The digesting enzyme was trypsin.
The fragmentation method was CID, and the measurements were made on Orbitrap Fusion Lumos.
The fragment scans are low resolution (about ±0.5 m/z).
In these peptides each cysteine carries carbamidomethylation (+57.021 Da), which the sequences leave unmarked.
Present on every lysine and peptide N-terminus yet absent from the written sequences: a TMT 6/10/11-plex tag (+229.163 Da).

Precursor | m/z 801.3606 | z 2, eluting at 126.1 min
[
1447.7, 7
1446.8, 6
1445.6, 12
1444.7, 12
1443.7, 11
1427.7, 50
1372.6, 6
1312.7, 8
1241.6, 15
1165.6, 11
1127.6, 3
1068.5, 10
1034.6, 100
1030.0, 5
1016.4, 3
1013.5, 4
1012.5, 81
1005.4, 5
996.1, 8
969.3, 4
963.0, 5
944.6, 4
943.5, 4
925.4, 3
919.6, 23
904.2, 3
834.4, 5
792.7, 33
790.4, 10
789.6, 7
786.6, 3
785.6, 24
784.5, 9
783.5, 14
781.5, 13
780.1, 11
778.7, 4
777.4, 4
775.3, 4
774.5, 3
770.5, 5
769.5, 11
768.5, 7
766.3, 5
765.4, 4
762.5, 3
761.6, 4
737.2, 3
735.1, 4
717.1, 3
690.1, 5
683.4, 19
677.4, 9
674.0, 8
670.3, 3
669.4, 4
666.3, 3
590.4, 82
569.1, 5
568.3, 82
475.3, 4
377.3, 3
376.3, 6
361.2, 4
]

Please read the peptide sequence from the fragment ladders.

In neutral form, the 2+ precursor at m/z 801.3606 has a mass of 1600.707 Da.

y ions read from the C-terminal end; the starting point is water plus a proton (19.018):
y 568.3: +549.3 = a gap (residues unknown)
y 683.4: +115.1 = D
y 925.4: +242.0 = a gap, perhaps E + L/I, or N + Q
y 1012.5: +87.1 = S
y 1127.6: +115.1 = D
y 1241.6: +114.0 = N
Gap between the last y ion and the whole peptide (MH+): 360.1 = M with the terminal +229.16

b ions in order from the N-terminus, measured from a proton (1.007):
b1 361.2: +360.2 = M with the terminal +229.16
b2 475.3: +114.1 = N
b3 590.4: +115.1 = D
b4 677.4: +87.0 = S
b5 790.4: +113.0 = L/I
b6 919.6: +129.2 = E
b7 1034.6: +115.0 = D
b8 1165.6: +131.0 = M
b9 1312.7: +147.1 = F
b10 1427.7: +115.0 = D
What remains between the final b ion and the whole peptide (MH+, less water)? 156.0 = R

So the match is MNDSLEDMFDR, and its mass works out to 1600.706 Da. These steps cannot tell L from I.

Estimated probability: 0.99
Peak annotations: 361.2 -> b1 | 475.3 -> b2 | 568.3 -> y4 | 569.1 -> y4 M+1 | 590.4 -> b3 | 666.3 -> y5-17 | 677.4 -> b4 | 683.4 -> y5 | 790.4 -> b5 | 792.7 -> parent-18^2+ | 919.6 -> b6 | 925.4 -> y7 | 1012.5 -> y8 | 1013.5 -> y8 M+1 | 1034.6 -> b7 | 1127.6 -> y9 | 1165.6 -> b8 | 1241.6 -> y10 | 1312.7 -> b9 | 1427.7 -> b10